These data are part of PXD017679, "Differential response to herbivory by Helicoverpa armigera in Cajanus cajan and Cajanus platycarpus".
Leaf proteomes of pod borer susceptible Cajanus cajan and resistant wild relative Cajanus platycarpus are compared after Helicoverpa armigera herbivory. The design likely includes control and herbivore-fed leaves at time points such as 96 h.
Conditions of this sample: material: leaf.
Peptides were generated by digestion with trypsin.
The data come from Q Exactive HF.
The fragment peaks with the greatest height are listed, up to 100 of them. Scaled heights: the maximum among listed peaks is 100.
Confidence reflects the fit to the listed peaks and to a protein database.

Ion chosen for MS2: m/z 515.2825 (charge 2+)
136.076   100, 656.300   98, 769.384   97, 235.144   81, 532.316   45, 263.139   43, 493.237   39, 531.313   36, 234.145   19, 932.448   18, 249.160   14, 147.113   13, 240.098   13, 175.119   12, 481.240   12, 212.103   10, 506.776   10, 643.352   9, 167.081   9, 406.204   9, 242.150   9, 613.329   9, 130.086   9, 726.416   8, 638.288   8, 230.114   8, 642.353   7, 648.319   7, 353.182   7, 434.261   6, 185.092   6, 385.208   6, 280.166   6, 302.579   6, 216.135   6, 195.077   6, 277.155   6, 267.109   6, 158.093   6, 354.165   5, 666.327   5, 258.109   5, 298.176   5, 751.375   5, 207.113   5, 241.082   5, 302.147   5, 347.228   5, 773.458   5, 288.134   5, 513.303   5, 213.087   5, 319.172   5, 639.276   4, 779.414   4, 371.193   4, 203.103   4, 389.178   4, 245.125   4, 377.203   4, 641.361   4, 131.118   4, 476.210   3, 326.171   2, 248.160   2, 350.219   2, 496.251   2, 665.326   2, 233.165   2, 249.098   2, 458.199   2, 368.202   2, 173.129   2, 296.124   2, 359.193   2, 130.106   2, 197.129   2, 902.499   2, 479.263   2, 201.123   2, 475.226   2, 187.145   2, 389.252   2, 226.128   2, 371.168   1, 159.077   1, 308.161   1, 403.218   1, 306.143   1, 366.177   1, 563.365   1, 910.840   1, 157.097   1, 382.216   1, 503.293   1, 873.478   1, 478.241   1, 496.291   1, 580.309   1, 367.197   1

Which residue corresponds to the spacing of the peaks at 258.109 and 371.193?
The match is leucine or isoleucine (L/I): gap 113.084, residue mass 113.084.

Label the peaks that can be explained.
130.086 -> y1-17, 147.113 -> y1, 216.135 -> y2-18, 230.114 -> a2, 234.145 -> y2, 240.098 -> b2-18, 241.082 -> b2-17, 258.109 -> b2, 347.228 -> y3, 353.182 -> b3-18, 354.165 -> b3-17, 371.193 -> b3, 434.261 -> y4, 481.240 -> b4-18, 513.303 -> y5-18, 531.313 -> y5, 641.361 -> y6-18, 665.326 -> b6-18

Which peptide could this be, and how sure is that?
QELQPSLSK
ID confidence: 99%
Not ruled out: nothing close

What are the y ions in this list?
y1, y2, y3, y4 and y5.

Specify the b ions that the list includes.
b2 and b3.

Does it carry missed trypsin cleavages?
No missed sites.